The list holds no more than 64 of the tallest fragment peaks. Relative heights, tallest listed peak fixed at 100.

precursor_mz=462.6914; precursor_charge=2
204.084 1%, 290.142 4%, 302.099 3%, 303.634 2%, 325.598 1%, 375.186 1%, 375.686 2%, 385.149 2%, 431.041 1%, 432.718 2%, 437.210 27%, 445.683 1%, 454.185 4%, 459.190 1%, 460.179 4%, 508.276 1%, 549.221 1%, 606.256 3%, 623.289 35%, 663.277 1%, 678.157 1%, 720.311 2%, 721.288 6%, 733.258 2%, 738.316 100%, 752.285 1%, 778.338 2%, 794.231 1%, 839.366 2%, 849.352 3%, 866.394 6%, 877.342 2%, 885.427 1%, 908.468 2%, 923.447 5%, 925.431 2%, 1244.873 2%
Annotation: 290.142 -> y2, 437.210 -> y3, 623.289 -> y4, 738.316 -> y5, 302.099 -> b3, 606.256 -> y4-NH3, 303.634 -> y4-NH3^2+, 720.311 -> y5-H2O, 721.288 -> y5-NH3, 849.352 -> y6-H2O, 454.185 -> parent-NH3^2+
Likeliest peptide: GEDWFDR, very strong, 99%
Modified residues: none; Chemical formula: C41H53N11O14; Calculated mass: 923.3773 Da; Error: -9.8 ppm; Intensity explained: 79%; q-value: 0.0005; Source protein: CipC-like antibiotic response protein (PDIGIT_LOCUS2987, A0A9W4U600); Measured neutral mass: 923.368 Da; Residues whose order the peaks leave open: G1-E2, D6-R7

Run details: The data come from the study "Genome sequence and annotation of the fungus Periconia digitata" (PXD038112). Species of origin: Periconia digitata. Recorded for this sample: strain: Y3 (CNCM I-4278); material: mycelium. Digestion: trypsin. Mass spectrometer: timsTOF Pro.